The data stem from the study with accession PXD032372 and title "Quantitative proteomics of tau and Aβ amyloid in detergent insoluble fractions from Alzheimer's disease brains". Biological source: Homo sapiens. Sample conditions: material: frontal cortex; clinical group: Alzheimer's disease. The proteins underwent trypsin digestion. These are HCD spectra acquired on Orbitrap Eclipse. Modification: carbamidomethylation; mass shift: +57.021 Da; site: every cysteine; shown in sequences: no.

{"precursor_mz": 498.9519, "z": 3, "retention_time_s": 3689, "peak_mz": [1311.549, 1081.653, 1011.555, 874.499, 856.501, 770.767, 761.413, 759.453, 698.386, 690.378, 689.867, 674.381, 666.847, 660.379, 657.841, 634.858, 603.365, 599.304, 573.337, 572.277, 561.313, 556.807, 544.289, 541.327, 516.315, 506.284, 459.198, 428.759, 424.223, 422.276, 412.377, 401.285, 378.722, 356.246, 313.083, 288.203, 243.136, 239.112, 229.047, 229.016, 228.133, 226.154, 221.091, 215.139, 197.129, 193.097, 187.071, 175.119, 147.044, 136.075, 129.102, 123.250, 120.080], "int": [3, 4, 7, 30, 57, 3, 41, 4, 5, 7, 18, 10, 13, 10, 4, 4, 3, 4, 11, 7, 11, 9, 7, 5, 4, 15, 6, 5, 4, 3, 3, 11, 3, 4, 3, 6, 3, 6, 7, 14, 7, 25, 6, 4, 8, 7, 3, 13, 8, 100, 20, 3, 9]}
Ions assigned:
y1+ +R	175.119
y2+ +L	288.203
y4+ +SW	561.313
y5+ +V	660.379
y6+ +V	759.453
y7+ +P	856.501
y7++	428.759
y9+ +PK	1081.653
y9++	541.327
y12++ +QGE	698.386
b2+ +VQ	228.133
y4-NH3+	544.289
y12-NH3++	689.867
internal PKPV	422.276
Proposed peptides:
- VQGEPKPVVSWLR	99%
Intensity explained: 26%
Cleavages seen: 9 of 12
Protein match: Striated muscle preferentially expressed protein kinase (SPEG, Q15772)
Residues: 892-904
Taxon: Homo sapiens
Observed mass: 1493.834 Da